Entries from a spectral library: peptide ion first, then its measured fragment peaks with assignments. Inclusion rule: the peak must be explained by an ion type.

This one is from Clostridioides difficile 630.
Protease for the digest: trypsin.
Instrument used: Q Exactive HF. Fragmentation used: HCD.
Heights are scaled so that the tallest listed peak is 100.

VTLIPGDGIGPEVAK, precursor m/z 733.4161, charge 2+
129.103/11 <y1-H2O>
130.087/4 <y1-NH3>
147.113/7 <y1>
155.081/2 <internal PG>
171.113/2 <internal GI>
173.129/4 <a2>
183.113/25 <b2-H2O>
197.128/2 <internal TL-H2O>
201.124/15 <b2>
215.140/6 <internal TL>
218.150/5 <y2>
227.102/2 <internal PE>
229.119/5 <internal EV>
270.109/3 <internal PGD>
284.124/2 <internal GPE>
296.197/100 <b3-H2O>
314.207/16 <b3>
327.131/5 <internal PGDG>
328.223/2 <internal TLI>
399.297/9 <a4>
427.294/2 <b4>
440.216/6 <internal PGDGI>
520.275/13 <y11^2+>
543.313/8 <y5>
600.336/18 <y6>
770.444/13 <y8>
885.470/5 <y9>
942.497/8 <y10>
1021.534/6 <y11-H2O>
1039.544/85 <y11>
1152.619/2 <y12>
Match confidence: near certain, 99%

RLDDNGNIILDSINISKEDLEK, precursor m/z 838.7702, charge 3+
129.102/23 <y1-H2O>
130.086/27 <y1-NH3>
147.113/30 <y1>
200.140/11 <internal NI-CO>
228.134/23 <internal NI>
258.147/24 <y2-H2O>
371.230/11 <y3-H2O>
389.240/10 <y3>
393.176/9 <b7^2+>
449.722/14 <b8^2+>
500.243/10 <b4>
633.310/10 <y5>
785.358/83 <b7>
848.437/44 <y7>
870.445/24 <a8>
898.438/100 <b8>
961.518/9 <y8>
1011.522/56 <b9>
1075.559/49 <y9>
1188.649/9 <y10>
1239.641/15 <b11>
1275.671/8 <y11>
1308.657/11 <b12-H2O>
1326.669/13 <b12>
1373.693/8 <y12-NH3>
1390.698/24 <y12>
1391.704/24 <y12 M+1>
1503.783/10 <y13>
1504.791/12 <y13 M+1>
Match confidence: near certain, 99%

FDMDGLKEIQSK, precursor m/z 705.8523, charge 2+
102.055/5 <E immonium>
104.053/15 <M immonium>
120.081/100 <F immonium>
129.103/61 <y1-H2O>
130.087/21 <y1-NH3>
147.113/38 <y1>
216.135/11 <y2-H2O>
219.080/9 <internal DM-CO>
234.145/45 <y2>
235.109/25 <a2>
247.074/10 <internal DM>
263.103/46 <b2>
344.193/5 <y3-H2O>
345.177/12 <y3-NH3>
362.101/5 <internal DMD>
362.201/11 <y3>
417.182/4 <internal MDGL>
451.769/11 <y8^2+>
475.289/14 <y4>
509.171/5 <b4>
509.282/11 <y9^2+>
574.805/27 <y10^2+>
604.331/28 <y5>
632.319/19 <y11^2+>
732.426/32 <y6>
845.497/16 <y7>
902.536/31 <y8>
936.415/15 <b8>
1017.564/26 <y9>
1049.486/9 <b9>
1148.593/14 <y10>
1263.623/5 <y11>
Match confidence: near certain, 99%

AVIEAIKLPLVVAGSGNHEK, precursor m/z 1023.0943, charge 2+
129.102/14 <y1-H2O>
143.119/4 <a2>
147.112/2 <y1>
171.113/4 <b2>
242.188/4 <internal IK>
243.134/10 <internal IE>
284.197/5 <b3>
310.215/3 <internal PLV>
314.171/23 <internal IEA>
413.243/18 <b4>
427.254/2 <internal IEAI>
456.282/10 <a5>
466.269/4 <b5-H2O>
484.278/66 <b5>
569.365/3 <a6>
597.364/26 <b6>
671.311/2 <y6>
725.449/4 <b7>
728.333/12 <y7>
799.371/12 <y8>
820.530/10 <b8-H2O>
838.538/37 <b8>
898.433/10 <y9>
997.509/5 <y10>
1014.589/3 <prec-NH3^2+>
1189.637/5 <y12-H2O>
1190.628/17 <y12-NH3>
1207.644/100 <y12>
1302.712/4 <y13-H2O>
1320.736/30 <y13>
1431.806/3 <y14-NH3>
1448.838/21 <y14>
1632.922/3 <y16>
Match confidence: near certain, 99%

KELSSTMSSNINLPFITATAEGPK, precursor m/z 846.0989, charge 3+
104.054/5 <M immonium>
120.081/10 <F immonium>
129.103/29 <y1-H2O>
147.112/8 <y1>
301.187/7 <y3>
458.260/5 <b4>
501.260/5 <y5>
566.305/6 <y11^2+>
602.316/8 <y6>
673.349/8 <y7>
703.349/6 <b13^2+>
774.397/37 <y8>
777.391/5 <b7>
887.482/38 <y9>
1034.542/23 <y10>
1065.488/25 <b10>
1131.601/100 <y11>
1292.604/19 <b12>
1405.702/8 <b13>
Match confidence: very likely, 90%